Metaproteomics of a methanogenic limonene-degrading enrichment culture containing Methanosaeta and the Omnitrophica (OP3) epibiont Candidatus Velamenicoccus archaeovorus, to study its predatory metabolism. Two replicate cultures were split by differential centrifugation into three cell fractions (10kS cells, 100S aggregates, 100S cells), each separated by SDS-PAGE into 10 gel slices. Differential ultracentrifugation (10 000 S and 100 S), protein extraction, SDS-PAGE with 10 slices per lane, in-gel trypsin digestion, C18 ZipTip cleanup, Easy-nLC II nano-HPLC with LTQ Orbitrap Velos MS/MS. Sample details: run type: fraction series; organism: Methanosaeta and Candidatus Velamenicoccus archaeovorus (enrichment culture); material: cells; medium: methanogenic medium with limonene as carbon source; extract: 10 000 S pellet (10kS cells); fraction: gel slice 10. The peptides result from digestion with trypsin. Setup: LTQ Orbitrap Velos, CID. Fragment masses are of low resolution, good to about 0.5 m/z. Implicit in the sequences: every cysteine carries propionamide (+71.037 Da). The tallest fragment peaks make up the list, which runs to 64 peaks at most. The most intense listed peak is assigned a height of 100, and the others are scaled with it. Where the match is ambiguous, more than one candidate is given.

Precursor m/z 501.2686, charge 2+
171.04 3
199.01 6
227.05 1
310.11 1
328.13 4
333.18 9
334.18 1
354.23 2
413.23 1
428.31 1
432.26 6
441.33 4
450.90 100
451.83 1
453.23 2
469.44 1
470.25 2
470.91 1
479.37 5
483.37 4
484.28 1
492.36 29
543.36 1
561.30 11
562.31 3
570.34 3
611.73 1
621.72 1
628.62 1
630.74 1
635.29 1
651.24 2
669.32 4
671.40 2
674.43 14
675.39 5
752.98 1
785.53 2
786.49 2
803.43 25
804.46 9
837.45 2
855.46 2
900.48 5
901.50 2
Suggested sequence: TPEIEVWK (0.99)
Molecular formula: C47H72N10O14; Calculated mass: 1000.5229 Da; Precursor error: -0.3 ppm; Explained intensity: 86%; Backbone bonds with an ion: 7 of 7; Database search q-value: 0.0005; Observed mass: 1000.523 Da
Assigned peaks: a2 (171.04) | b2 (199.01) | b3 (328.13) | y2 (333.18) | y3 (432.26) | b4 (441.33) | y7^2 (450.90) | parent-H2O^2 (492.36) | y4 (561.30) | y4 M+1 (562.31) | b5 (570.34) | b6 (669.32) | y5 (674.43) | y5 M+1 (675.39) | y6-H2O (785.53) | y6 (803.43) | y6 M+1 (804.46) | b7-H2O (837.45) | b7 (855.46) | y7 (900.48) | y7 M+1 (901.50)